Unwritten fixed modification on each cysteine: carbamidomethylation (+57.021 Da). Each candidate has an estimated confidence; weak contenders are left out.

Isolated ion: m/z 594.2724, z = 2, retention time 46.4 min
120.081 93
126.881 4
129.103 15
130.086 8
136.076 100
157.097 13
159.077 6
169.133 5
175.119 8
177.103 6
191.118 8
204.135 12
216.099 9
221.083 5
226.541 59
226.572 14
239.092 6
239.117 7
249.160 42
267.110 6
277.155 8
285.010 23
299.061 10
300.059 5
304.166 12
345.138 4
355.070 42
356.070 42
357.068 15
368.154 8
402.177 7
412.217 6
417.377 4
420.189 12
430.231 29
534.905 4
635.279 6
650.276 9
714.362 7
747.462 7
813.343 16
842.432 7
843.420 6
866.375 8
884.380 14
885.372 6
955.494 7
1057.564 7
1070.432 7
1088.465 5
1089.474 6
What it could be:
1. VGFAYTEHTY [99%]
Modified residues: none
Calculated mass: 1186.5295 Da
Precursor error: +0.6 ppm
Matched intensity: 41%
Source protein: Peptidase A1 domain-containing protein (FOMPIDRAFT_1035599, S8FXC4)
Protein positions: 396-405
Measured neutral mass: 1186.530 Da
Order taken from the database: T6-E7, H8-Y10
Ions assigned: 136.076: Y immonium | 120.081: F immonium | 813.343: y6 | 129.103: a2 | 884.380: y7 | 157.097: b2 | 420.189: y3 | 304.166: b3 | 650.276: y5 | 866.375: y7-H2O | 368.154: TEH internal | 402.177: y3-H2O | 1089.474: y9 iso1 | 1088.465: y9

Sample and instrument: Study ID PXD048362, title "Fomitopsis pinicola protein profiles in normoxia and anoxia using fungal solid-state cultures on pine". The sample was taken from Fomitopsis pinicola. The digesting enzyme was trypsin. Instrument for these spectra: Orbitrap Exploris 480.